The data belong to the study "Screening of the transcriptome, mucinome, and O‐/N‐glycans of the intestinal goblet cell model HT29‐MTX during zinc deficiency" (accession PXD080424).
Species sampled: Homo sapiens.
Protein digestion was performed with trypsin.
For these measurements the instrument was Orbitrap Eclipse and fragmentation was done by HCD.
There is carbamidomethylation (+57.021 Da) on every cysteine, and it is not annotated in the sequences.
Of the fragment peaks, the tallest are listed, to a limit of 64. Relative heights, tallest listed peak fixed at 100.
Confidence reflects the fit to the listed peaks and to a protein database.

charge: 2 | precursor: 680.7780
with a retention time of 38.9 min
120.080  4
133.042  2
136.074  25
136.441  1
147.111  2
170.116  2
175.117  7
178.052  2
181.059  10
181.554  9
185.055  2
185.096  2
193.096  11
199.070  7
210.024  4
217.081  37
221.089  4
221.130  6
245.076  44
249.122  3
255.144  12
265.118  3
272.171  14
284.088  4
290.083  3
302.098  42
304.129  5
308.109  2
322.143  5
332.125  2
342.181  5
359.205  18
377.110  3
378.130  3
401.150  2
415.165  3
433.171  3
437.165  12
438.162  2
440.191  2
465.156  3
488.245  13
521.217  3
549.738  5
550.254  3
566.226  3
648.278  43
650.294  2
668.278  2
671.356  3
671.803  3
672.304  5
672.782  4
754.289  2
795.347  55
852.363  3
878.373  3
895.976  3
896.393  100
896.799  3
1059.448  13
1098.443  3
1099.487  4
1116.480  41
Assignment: DEGYTFCESPR
Match confidence: confident
Modifications: only the fixed ones
Molecular formula: C57H81N15O22S
Share of listed intensity explained: 80%
Backbone bonds with an ion: 9 of 10
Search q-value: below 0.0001
Source protein: Mucin-5AC (MUC5AC, P98088)
Taxon: Homo sapiens
Fragment assignments:
120.080  4 <imm F>
133.042  2 <imm C(cam)>
136.074  25 <imm Y>
136.441  1 <n/a>
147.111  2 <n/a>
170.116  2 <n/a>
175.117  7 <y1+>
178.052  2 <n/a>
181.059  10 <n/a>
181.554  9 <n/a>
185.055  2 <n/a>
185.096  2 <n/a>
193.096  11 <n/a>
199.070  7 <n/a>
210.024  4 <n/a>
217.081  37 <a2+>
221.089  4 <n/a>
221.130  6 <internal-TF-CO>
245.076  44 <b2+>
249.122  3 <internal-TF>
255.144  12 <y2-NH3+>
265.118  3 <internal-YT>
272.171  14 <y2+>
284.088  4 <b3-H2O+>
290.083  3 <n/a>
302.098  42 <b3+>
304.129  5 <n/a>
308.109  2 <n/a>
322.143  5 <n/a>
332.125  2 <n/a>
342.181  5 <y3-NH3+>
359.205  18 <y3+>
377.110  3 <internal-CES>
378.130  3 <n/a>
401.150  2 <n/a>
415.165  3 <n/a>
433.171  3 <n/a>
437.165  12 <a4+>
438.162  2 <n/a>
440.191  2 <y7-NH3++>
465.156  3 <b4+>
488.245  13 <y4+>
521.217  3 <y8-H2O++>
549.738  5 <y9-H2O++>
550.254  3 <n/a>
566.226  3 <n/a>
648.278  43 <y5+>
650.294  2 <n/a>
668.278  2 <n/a>
671.356  3 <n/a>
671.803  3 <n/a>
672.304  5 <n/a>
672.782  4 <n/a>
754.289  2 <n/a>
795.347  55 <y6+>
852.363  3 <n/a>
878.373  3 <y7-H2O+>
895.976  3 <n/a>
896.393  100 <y7+>
896.799  3 <n/a>
1059.448  13 <y8+>
1098.443  3 <n/a>
1099.487  4 <n/a>
1116.480  41 <y9+>